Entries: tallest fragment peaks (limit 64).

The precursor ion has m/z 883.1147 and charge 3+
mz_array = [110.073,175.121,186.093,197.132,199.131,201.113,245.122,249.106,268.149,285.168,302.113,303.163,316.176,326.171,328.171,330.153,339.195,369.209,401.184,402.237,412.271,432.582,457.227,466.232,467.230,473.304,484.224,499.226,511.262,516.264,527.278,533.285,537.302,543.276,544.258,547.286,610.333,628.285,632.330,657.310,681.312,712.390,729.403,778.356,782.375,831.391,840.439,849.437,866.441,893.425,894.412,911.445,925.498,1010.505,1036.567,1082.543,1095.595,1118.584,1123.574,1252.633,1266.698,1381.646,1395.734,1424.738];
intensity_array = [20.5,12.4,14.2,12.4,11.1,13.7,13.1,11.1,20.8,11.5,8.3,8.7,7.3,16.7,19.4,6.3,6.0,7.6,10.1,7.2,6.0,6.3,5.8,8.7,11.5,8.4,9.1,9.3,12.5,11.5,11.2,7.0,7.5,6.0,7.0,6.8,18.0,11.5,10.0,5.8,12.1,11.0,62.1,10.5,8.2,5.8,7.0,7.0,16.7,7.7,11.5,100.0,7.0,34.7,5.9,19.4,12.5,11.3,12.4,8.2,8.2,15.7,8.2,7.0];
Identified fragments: 911.445 = b7, 729.403 = y6, 1010.505 = b8, 110.073 = immonium H, 328.171 = PVM internal, 1082.543 = y9, 610.333 = b5, 326.171 = PEV internal, 511.262 = b4, 1095.595 = a9, 175.121 = y1, 1123.574 = b9, 285.168 = b2, 894.412 = b7-NH3, 516.264 = y4-NH3, 712.390 = y6-NH3, 401.184 = VWD internal, 302.113 = WD internal, 1252.633 = b10, 893.425 = b7-H2O, 533.285 = y4, 849.437 = y7-NH3, 457.227 = DVLE internal
Interpretation: QRPEVWDVLEEAISEHPVMLNR (high)
Molecular formula: C116H183N33O36S
Theoretical neutral mass: 2646.3224 Da
Precursor mass error: -0.1 ppm
Intensity explained: 53%
Cleavages seen: 11 of 21
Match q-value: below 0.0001
Organism: Corynebacterium glutamicum
Observed mass: 2646.322 Da
Order taken from the database: Q1-R2, P3-E4, W6-D7, E11-I13, S14-H16, P17-V18, M19-N21

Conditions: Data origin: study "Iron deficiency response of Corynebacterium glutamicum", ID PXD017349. The sample is from Corynebacterium glutamicum ATCC 13032. Digested with trypsin. Instrument: TripleTOF 6600.